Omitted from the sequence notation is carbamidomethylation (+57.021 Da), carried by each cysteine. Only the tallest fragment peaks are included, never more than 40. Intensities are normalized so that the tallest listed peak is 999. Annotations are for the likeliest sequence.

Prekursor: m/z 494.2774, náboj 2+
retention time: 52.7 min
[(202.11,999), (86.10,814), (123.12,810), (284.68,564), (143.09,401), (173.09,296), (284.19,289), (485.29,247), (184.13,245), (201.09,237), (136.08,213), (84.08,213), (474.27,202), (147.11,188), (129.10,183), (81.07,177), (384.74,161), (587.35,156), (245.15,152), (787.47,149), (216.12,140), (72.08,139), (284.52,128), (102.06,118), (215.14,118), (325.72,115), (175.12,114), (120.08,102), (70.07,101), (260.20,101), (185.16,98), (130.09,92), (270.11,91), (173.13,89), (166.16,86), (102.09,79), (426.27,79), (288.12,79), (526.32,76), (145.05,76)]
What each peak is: 175.12 is y(1) +R; 474.27 is y(4) +GLE; 587.35 is y(5) +L; 787.47 is y(7) +SL; 201.09 is b(2) +AE; 288.12 is b(3) +S; 270.11 is b(3)-H2O; 173.09 is a(2); 86.10 is immonium L/I; 102.06 is immonium E
ID: AESLLGLER [very strong, 99%]
Mods: none
Chemical formula: C42H74N12O15
Share of listed intensity explained: 26%
Bond coverage: 5 of 8
Species: Ectocarpus siliculosus
Observed mass: 986.540 Da

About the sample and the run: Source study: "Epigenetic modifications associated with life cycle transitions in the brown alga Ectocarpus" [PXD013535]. This sample is of Ectocarpus siliculosus origin. Sample conditions: strain: Ec32; material: histones from isolated nuclei; extract: acid-extracted histones, SDS-PAGE gel band, protease digest. Protease: trypsin. For these measurements the instrument was Q Exactive HF-X and fragmentation was done by HCD.